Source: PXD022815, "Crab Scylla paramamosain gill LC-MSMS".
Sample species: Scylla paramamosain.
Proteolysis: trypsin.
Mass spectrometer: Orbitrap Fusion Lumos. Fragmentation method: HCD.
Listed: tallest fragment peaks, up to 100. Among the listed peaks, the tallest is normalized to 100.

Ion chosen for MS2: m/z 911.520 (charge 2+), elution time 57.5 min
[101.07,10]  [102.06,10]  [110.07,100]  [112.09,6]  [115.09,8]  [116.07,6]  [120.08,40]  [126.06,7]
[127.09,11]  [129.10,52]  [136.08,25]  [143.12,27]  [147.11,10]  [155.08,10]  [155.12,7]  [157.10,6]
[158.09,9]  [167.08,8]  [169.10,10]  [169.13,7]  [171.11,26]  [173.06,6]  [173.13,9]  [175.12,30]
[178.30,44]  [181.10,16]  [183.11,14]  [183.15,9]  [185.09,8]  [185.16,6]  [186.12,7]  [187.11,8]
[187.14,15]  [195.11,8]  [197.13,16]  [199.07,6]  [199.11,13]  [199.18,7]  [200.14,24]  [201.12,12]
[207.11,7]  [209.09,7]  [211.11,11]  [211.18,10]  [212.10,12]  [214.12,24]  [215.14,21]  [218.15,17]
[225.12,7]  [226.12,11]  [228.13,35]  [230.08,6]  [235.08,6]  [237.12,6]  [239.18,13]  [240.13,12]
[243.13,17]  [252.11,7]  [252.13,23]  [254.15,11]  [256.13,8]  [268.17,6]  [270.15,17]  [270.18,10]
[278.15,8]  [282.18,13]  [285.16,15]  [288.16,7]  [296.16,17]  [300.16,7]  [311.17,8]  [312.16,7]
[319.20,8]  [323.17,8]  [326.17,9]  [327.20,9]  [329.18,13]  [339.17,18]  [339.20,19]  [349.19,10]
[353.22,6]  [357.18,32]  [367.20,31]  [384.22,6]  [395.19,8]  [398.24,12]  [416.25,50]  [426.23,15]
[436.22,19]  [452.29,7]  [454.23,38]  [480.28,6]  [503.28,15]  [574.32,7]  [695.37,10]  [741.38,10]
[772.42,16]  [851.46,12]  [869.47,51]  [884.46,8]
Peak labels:
  147.11 y1 +K
  218.15 y2 +A
  319.20 y3 +T
  416.25 y4 +P
  503.28 y5 +S
  574.32 y6 +A
  772.42 y8 +PT
  869.47 y9 +P
  171.11 b2 +GL
  270.18 b3 +V
  384.22 b4 +N
  129.10 y1-18
  200.14 y2-18
  201.12 y2-17
  398.24 y4-18
  851.46 y9-18
  426.23 y9-18^2
  367.20 b4-17
  480.28 b5-17
  143.12 a2
  252.13 int PTA-18
  256.13 int ASP
  270.15 int PTA
  278.15 int PPT-18
  296.16 int PPT
  327.20 int LVN
  339.17 int NLE-18
  357.18 int NLE
  454.23 int PPTAS
  102.06 immonium E
Candidate: GLVNLEITLPPTASPTAK, probability 99%
Molecular formula: C82H140N20O26
Theoretical neutral mass: 1821.0248 Da
Intensity explained: 39%
Source protein: Alpha-2-macroglobulin (a2m, S6DEP8)
Organism: Scylla paramamosain
Observed mass: 1821.025 Da
Stretches of unproven order: G1-L2, L5-L9, P11-T12